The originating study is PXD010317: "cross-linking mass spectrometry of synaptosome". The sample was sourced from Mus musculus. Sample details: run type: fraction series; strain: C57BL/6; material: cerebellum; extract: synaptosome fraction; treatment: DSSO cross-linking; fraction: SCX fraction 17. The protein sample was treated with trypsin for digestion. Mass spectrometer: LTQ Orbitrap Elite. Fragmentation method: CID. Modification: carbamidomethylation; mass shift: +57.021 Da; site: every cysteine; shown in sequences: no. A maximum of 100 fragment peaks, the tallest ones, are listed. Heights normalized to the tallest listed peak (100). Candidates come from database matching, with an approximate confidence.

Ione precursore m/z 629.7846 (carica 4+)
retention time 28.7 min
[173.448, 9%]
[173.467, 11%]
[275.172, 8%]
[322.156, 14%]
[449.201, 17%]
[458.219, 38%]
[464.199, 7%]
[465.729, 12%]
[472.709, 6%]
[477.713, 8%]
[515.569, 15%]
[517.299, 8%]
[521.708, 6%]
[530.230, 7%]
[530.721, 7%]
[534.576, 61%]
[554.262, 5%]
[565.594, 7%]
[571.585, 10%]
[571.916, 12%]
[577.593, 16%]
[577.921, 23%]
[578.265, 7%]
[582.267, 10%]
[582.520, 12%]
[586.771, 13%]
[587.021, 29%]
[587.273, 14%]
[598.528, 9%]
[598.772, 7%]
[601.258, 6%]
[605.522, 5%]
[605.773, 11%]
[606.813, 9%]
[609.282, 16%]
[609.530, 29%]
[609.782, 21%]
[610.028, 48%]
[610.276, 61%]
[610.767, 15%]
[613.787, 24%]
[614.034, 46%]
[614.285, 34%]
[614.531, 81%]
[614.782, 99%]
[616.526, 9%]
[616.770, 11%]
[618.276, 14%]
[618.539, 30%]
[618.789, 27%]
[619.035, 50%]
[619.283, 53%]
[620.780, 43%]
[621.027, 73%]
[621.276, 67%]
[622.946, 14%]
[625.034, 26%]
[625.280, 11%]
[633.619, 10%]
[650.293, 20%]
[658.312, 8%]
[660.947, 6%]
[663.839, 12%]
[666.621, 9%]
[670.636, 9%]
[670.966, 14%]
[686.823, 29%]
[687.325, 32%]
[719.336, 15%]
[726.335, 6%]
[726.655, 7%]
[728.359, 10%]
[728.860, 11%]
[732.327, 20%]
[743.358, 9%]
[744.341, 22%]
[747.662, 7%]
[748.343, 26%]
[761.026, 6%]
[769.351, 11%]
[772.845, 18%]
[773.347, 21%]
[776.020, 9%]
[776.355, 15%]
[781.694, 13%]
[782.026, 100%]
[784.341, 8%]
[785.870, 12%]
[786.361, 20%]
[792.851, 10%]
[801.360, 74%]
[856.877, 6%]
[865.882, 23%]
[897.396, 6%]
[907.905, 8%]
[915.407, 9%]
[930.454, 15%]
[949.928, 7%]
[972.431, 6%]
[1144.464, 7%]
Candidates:
#1 (carb)-ETSKEPAEGGDGSHRLGDAQEM(ox)R, very weak
Precursor neutral mass: 2515.109 Da
Labelled peaks: y2+ (322.156), b8-H2O++ (449.201), y12+++ (458.219), b9-H2O++ (477.713), y14+++ (515.569), y15+++ (534.576), b16+++ (565.594), y16+++ (577.593), y22++++ (586.771), y22++++ isotope (587.021), y22++++ 2nd isotope (587.273), b12++ (601.258), precursor-CH4SO++++ (613.787), precursor-CH4SO++++ isotope (614.034), precursor-CH4SO++++ 2nd isotope (614.285), precursor-CH4SO++++ 3rd isotope (614.531), b5+ (618.276), b18+++ (622.946), precursor-H2O++++ (625.280), y18+++ (633.619), y5+ (650.293), y11++ (658.312), y12++ (686.823), y12++ isotope (687.325), y20+++ (719.336), b21+++ (732.327), y13++ (744.341), y21+++ (748.343), y14++ (772.845), y14++ isotope (773.347), y22+++ (782.026), b7+ (786.361), y15-NH3++ (792.851), y15++ (801.360), y16-H2O++ (856.877), y16++ (865.882), b8-H2O+ (897.396), b8+ (915.407), y18++ (949.928), b9+ (972.431)